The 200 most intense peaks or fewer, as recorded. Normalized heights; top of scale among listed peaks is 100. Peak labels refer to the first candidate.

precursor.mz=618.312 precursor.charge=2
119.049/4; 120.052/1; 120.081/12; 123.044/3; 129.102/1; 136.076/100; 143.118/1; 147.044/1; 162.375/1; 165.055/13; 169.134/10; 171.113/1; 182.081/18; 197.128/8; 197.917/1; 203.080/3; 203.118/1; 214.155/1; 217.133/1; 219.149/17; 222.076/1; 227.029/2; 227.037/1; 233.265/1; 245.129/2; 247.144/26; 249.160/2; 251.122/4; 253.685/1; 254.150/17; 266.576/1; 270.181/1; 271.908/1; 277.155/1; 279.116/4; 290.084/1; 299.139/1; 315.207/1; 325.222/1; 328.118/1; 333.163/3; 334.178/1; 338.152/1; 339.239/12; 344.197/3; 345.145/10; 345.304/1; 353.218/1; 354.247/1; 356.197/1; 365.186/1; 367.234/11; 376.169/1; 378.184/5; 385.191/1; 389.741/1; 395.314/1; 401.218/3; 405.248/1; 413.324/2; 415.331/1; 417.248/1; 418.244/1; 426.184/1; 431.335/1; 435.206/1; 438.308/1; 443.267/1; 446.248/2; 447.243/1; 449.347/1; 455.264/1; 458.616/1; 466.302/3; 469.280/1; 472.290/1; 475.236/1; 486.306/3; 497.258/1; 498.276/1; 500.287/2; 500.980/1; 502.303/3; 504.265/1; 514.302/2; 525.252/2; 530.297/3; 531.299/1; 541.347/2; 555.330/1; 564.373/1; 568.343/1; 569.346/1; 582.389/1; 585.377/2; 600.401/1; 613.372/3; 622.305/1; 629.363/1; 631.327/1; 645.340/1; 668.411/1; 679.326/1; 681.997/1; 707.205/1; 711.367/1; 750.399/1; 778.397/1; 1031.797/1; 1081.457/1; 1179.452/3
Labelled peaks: 136.076 Y immonium, 247.144 b2, 182.081 y1, 254.150 internal PVG, 219.149 a2, 120.081 F immonium, 367.234 internal PVGL, 169.134 internal PV-CO, 345.145 y2, 197.128 internal PV, 378.184 b3, 251.122 internal FM-CO, 279.116 internal FM, 344.197 internal FPV, 401.218 internal FPVG, 530.297 internal PVGLY, 245.129 internal FP, 249.160 internal LY-CO, 525.252 b4, 622.305 b5, 270.181 internal VGL, 475.236 internal MFPV, 277.155 internal LY, 334.178 internal GLY, 217.133 internal FP-CO, 143.118 internal GL-CO, 778.397 b7, 171.113 internal GL, 750.399 a7, 711.367 y6, 426.184 internal FMF, 376.169 internal MFP, 497.258 a4, 531.299 internal PVGLY isotope
Suggested sequence: VFMFPVGLYY 99%
Molecular formula: C64H86N10O13S
Theoretical neutral mass: 1234.6097 Da
Matched intensity: 71%
Protein match: Dolichyl-diphosphooligosaccharide--protein glycosyltransferase subunit STT3A (STT3A, P46977)
Location: 368-377
Taxon: Homo sapiens
Neutral mass: 1234.609 Da

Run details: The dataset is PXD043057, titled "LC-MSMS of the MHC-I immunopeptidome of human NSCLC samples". The sample was prepared from Homo sapiens. Digestion enzyme: none used. Data acquired on orbitrap.